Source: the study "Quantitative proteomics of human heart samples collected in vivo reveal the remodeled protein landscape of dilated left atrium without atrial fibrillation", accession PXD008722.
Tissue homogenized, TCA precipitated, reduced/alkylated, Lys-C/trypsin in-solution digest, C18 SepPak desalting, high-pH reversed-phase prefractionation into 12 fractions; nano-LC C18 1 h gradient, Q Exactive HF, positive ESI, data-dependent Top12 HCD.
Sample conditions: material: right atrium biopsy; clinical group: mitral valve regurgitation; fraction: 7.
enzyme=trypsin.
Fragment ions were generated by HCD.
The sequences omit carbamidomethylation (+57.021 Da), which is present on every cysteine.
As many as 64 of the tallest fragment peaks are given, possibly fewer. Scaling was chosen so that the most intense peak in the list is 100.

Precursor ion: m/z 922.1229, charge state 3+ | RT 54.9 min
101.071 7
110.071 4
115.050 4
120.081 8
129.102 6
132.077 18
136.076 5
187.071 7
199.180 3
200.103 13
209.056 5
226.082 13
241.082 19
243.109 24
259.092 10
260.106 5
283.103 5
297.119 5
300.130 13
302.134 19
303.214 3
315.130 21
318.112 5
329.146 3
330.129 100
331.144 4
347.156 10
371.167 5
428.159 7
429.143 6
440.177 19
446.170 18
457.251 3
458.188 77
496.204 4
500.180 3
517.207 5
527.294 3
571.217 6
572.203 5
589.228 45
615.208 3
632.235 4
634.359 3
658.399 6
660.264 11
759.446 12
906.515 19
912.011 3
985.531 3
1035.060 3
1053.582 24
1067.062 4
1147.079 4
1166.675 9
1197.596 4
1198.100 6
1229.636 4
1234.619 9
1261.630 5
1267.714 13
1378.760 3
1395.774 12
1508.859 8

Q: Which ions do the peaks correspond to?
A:
m/z 101.071: Imm-Q
m/z 120.081: Imm-F
m/z 129.102: y1-H2O
m/z 136.076: Imm-Y
m/z 226.082: b2-NH3
m/z 243.109: b2
m/z 283.103: b3-NH3
m/z 300.130: b3
m/z 303.214: y2
m/z 371.167: b4
m/z 527.294: y8^2
m/z 634.359: y10^2
m/z 658.399: y5
m/z 759.446: y6
m/z 906.515: y7
m/z 912.011: y15^2
m/z 985.531: y16^2
m/z 1035.060: y17-CH4SO^2
m/z 1053.582: y8
m/z 1067.062: y17^2
m/z 1147.079: y18^2
m/z 1166.675: y9
m/z 1197.596: y19^2
m/z 1198.100: y19^2 isotope
m/z 1229.636: y21-CH4SO^2
m/z 1261.630: y21^2
m/z 1267.714: y10
m/z 1395.774: y11
m/z 1508.859: y12

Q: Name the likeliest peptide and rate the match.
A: NQGATCYM(ox)NSLLQTLFFTNQLRK
Posterior probability: 99%